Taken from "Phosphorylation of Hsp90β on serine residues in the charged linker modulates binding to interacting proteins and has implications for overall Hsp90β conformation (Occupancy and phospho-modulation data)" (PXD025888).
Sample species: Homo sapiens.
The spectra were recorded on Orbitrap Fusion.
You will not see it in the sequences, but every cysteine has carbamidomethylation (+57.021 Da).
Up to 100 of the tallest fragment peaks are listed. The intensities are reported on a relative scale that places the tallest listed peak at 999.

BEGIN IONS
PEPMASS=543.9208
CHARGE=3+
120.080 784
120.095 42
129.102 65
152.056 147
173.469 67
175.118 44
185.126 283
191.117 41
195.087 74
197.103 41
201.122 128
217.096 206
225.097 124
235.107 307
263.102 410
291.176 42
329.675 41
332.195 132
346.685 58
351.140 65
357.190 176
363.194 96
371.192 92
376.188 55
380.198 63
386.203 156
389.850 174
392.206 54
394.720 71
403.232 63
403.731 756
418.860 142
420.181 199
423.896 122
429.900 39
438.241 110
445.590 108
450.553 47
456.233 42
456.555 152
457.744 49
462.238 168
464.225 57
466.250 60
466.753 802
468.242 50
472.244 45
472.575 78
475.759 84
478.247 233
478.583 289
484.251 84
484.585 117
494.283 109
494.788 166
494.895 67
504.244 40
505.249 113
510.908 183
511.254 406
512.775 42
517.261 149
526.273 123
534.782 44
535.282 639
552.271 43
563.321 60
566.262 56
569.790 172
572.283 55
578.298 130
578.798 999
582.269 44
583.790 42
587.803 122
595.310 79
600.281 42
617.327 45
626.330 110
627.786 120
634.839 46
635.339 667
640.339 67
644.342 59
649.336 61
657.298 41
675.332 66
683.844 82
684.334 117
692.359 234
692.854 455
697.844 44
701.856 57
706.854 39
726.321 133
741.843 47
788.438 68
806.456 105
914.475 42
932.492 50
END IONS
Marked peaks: 120.080 (imm F) | 185.126 (y1) | 195.087 (int HG) | 197.103 (int SH-CO) | 201.122 (int LS) | 225.097 (int SH) | 235.107 (a2) | 263.102 (b2) | 291.176 (y4++) | 376.188 (b3) | 403.731 (y6++) | 418.860 (y10+++) | 438.241 (y7-H3PO4++) | 456.233 (int PQMV) | 456.555 (y11+++) | 466.753 (y8-H3PO4++) | 494.895 (y12+++) | 535.282 (y9-H3PO4++) | 572.283 (a5) | 578.798 (y10-H3PO4++) | 582.269 (b5-H2O) | 600.281 (b5) | 627.786 (y10++) | 635.339 (y11-H3PO4++) | 657.298 (b6) | 684.334 (y11++) | 692.854 (y12-H3PO4++) | 726.321 (b7-H3PO4) | 741.843 (y12++) | 806.456 (y6) | 932.492 (y8-H3PO4)
Plausible peptides:
* FDLSHGS(ph)PQMVR(+10)R(+10) | 99%
Chemical formula: C53[13C]12H105N14[15N]8O22PS; Precursor mass error: +0.5 ppm; Matched intensity: 54%; Cleavages seen: 8 of 12; From protein: Kinase suppressor of Ras 1 (KSR1, Q8IVT5)